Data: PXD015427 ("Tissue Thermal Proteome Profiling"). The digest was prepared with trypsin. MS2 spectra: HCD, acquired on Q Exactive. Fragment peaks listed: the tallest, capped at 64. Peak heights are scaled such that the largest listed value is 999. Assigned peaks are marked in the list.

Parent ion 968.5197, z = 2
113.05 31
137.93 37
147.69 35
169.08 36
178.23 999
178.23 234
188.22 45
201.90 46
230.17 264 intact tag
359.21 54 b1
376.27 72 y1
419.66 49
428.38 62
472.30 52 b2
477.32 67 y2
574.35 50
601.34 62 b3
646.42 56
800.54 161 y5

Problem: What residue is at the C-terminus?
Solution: That is lysine (K).

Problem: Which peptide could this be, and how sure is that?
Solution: (tmt)-ELENM(ox)C(cam)NPIITK(tmt), 99%

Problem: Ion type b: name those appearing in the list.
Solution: b1, b2 and b3.

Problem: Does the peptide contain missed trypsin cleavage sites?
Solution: None were missed.

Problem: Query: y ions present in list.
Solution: y1, y2 and y5.

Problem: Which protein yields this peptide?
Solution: Heat shock 70 kDa protein 1-like (Hspa1l, P55063), residues 600 to 611.